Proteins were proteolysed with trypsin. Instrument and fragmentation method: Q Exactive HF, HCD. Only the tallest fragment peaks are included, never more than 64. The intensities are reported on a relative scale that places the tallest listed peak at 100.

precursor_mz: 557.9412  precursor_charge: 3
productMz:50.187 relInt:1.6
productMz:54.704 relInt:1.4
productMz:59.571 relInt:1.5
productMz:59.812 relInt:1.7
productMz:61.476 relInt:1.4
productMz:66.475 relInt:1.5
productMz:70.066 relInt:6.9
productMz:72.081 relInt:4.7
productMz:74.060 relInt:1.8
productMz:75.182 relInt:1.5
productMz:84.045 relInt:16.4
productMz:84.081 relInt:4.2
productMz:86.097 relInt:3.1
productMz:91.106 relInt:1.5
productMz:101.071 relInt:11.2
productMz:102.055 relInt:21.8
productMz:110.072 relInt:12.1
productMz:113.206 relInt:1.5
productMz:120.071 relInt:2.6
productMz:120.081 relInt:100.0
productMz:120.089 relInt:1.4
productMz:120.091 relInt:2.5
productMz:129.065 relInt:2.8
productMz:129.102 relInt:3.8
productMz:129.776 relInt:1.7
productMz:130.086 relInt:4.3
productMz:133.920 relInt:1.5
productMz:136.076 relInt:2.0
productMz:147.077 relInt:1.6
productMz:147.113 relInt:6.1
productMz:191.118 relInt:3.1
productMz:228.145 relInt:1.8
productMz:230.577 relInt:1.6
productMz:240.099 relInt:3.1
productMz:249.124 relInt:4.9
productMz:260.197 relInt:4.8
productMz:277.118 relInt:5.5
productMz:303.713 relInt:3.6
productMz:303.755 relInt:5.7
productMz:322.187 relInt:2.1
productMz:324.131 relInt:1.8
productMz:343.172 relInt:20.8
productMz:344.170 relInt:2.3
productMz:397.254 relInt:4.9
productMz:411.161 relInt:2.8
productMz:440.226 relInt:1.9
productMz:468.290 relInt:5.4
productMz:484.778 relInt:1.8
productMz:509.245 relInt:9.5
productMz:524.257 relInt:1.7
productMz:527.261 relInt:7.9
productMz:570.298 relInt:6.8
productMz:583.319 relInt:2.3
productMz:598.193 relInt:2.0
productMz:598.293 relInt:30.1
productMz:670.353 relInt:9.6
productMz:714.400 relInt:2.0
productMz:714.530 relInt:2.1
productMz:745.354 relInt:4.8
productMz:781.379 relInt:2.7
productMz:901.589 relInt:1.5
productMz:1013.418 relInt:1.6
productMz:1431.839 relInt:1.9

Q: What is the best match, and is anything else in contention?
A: RADPSAFEQSDAHLK (near certain)

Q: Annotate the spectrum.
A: 120.081 -> imm F, 598.293 -> b6, 102.055 -> imm E, 343.172 -> b3, 84.045 -> imm E-H2O, 110.072 -> imm H, 101.071 -> imm Q, 670.353 -> y6, 509.245 -> b5-H2O, 527.261 -> b5, 70.066 -> imm P, 570.298 -> a6, 147.113 -> y1, 277.118 -> internal FE, 468.290 -> y4, 249.124 -> internal FE-CO, 397.254 -> y3, 745.354 -> b7, 260.197 -> y2, 130.086 -> y1-NH3, 84.081 -> imm K-NH3, 129.102 -> y1-H2O, 86.097 -> imm L/I, 411.161 -> internal SDAH, 781.379 -> y7-NH3, 583.319 -> y5, 322.187 -> internal AHL, 440.226 -> b4, 228.145 -> b2, 324.131 -> internal DAH, 74.060 -> y1++

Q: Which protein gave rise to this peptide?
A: Amino acid:H+ symporter family (PotE) (R53137_KAKDMLNK_01269, A0ABN9YW88), residues 13 to 27; the same sequence is also encoded elsewhere (other genes: 1).

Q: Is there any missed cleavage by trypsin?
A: The missed-cleavage count is 1, with no cut after R1.